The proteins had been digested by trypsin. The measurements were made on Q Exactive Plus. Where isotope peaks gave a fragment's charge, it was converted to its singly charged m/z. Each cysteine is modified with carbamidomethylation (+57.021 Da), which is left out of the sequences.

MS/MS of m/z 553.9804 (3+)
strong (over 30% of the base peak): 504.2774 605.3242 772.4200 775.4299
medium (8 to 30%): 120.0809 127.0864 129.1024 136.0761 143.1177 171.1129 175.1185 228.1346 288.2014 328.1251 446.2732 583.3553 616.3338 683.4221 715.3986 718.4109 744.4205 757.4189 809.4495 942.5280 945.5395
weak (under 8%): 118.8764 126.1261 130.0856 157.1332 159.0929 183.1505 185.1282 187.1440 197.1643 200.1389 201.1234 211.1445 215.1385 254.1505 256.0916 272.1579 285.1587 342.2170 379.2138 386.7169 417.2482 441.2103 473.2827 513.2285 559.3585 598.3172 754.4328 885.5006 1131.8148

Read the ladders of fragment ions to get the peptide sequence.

In neutral form, the 3+ precursor at m/z 553.9804 has a mass of 1658.919 Da.

In the y series, reading runs from the C-terminus and begins at water plus a proton (19.018):
y1 175.1185: +156.1007 = R
y2 288.2014: +113.0829 = L/I
y3 417.2482: +129.0468 = E
y4 504.2774: +87.0292 = S
y5 605.3242: +101.0468 = T
y6 718.4109: +113.0867 = L/I
y7 775.4299: +57.0190 = G
y9 945.5395: +170.1096 = a gap, perhaps A + V, or G + L/I
MH+ - last y ion: 714.39 = residues left unassigned

For the b series, read from the N-terminus and start from a proton (1.007):
b? 616.3338: +615.3265 = residues left unassigned
b? 715.3986: +99.0648 = V
b? 772.4200: +57.0214 = G
b? 885.5006: +113.0806 = L/I
b? 942.5280: +57.0274 = G

Result: <615.3265>VGLGLTSELR, incomplete where a mass is shown. Leu and Ile weigh the same, so both are written L.

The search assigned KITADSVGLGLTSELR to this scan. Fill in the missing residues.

KITADS weighs 615.323, for the gap of 615.3265.
Whole peptide: calculated 1658.920 Da, measured 1658.919.

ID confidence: high
What each peak is: 175.1185 [y1], 288.2014 [y2], 417.2482 [y3], 504.2774 [y4], 605.3242 [y5], 718.4109 [y6], 775.4299 [y7], 945.5395 [y9], 616.3338 [b6], 715.3986 [b7], 772.4200 [b8], 386.7169 [b8^2], 885.5006 [b9], 942.5280 [b10], 757.4189 [y7-H2O], 379.2138 [y7-H2O^2], 598.3172 [b6-H2O], 744.4205 [a8], 143.1177 [int GL-CO], 171.1129 [int GL], 187.1440 [int IT-CO], 215.1385 [int IT], 228.1346 [int GLG], 254.1505 [int GLT-H2O], 272.1579 [int GLT]